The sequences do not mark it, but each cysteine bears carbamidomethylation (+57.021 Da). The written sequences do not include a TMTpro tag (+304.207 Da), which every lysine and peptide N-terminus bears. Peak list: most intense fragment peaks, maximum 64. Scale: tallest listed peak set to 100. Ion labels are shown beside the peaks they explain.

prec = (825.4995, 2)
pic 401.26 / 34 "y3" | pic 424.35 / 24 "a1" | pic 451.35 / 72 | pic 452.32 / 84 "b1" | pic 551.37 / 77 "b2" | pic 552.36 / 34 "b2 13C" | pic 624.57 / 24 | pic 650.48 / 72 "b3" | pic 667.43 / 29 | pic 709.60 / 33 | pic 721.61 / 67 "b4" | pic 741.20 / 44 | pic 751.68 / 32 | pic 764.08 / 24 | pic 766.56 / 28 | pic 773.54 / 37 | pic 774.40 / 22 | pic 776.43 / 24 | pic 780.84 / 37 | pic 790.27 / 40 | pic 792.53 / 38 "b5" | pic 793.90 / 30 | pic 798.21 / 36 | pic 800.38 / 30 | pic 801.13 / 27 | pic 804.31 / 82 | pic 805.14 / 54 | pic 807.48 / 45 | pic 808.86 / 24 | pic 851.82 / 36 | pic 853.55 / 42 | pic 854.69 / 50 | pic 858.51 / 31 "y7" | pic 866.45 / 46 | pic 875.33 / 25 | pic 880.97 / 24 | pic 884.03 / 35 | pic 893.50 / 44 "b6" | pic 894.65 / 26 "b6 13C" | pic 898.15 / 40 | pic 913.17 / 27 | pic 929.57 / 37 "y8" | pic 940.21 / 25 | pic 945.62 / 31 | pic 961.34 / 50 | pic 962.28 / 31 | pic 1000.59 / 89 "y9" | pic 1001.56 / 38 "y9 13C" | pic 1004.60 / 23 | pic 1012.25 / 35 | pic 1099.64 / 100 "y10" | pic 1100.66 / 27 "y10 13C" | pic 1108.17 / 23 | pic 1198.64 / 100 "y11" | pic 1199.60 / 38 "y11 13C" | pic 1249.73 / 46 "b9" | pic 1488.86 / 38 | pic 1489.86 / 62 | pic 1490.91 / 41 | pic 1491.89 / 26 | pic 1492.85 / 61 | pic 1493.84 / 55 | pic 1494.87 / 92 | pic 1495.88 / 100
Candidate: FVVAATLQDIIR
Confidence in the match: 0.99
Mods: only the fixed ones
Chemical formula: C70[13C]7H129N17[15N]2O20
Monoisotopic mass: 1648.9837 Da
Mass error: +0.5 ppm
Cleavages seen: 7 of 11
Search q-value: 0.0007
Observed mass: 1648.984 Da
Residues the ladder does not order: L7-D9, I10-R12

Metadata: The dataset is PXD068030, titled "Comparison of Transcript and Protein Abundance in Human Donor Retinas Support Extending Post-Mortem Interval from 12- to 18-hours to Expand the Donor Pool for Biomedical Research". The sample analysed here came from Homo sapiens. Experimental condition: material: retina (macular punch inferior to fovea); mixed in multiplex: post-mortem interval 12 h and 18 h, 7 donors; fraction: high pH fraction 32% acetonitrile. The enzyme used for digestion was trypsin. Instrument: Orbitrap Eclipse (fragmentation by CID). MS2 resolution: low (0.5 m/z tolerance).